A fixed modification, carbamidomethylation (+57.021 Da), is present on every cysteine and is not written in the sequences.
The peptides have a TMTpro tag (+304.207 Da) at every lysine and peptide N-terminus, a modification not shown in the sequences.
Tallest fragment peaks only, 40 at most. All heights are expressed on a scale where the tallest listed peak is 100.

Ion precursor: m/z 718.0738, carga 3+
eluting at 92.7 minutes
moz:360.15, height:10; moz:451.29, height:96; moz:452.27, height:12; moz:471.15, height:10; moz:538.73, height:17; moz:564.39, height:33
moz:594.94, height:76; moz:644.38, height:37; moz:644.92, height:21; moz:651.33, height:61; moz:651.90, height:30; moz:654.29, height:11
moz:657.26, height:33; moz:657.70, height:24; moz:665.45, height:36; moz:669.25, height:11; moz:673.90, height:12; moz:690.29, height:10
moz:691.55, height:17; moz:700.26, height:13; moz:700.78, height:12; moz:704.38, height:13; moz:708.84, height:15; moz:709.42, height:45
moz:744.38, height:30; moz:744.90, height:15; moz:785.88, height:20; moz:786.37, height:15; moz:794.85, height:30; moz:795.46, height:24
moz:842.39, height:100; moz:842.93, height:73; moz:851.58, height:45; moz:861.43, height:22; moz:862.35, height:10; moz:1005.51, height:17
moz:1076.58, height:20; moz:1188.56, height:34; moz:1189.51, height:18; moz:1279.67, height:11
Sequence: AGMAANPAAEIWTLK
Reliability: 90%
Mods: only the fixed ones
Calculated mass: 2151.2007 Da
Precursor error: -0.5 ppm
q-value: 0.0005
Protein's organism: Streptomyces formicae
Ions assigned: {"451.29": "y1 +K", "564.39": "y2 +L", "665.45": "y3 +T", "1188.56": "b10", "594.94": "b10 2+", "651.33": "b11 2+ +I", "744.38": "b12 2+ +W", "1076.58": "y6-NH3", "842.39": "b14-H2O 2+", "785.88": "b13-H2O 2+ or y12-H2O 2+", "794.85": "y12 2+ or b13 2+", "851.58": "y4 or b14 2+", "452.27": "y1 iso1", "1189.51": "b10 iso1"}

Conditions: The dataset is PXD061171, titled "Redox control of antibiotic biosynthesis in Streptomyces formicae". The sample was obtained from Streptomyces formicae. Sample conditions: material: whole-cell biomass; medium: SFM agar; time: 5 days growth. The protein sample was treated with trypsin for digestion. Which instrument and fragmentation? Orbitrap Eclipse and CID. Low-resolution MS/MS; allow 0.5 m/z on fragment masses.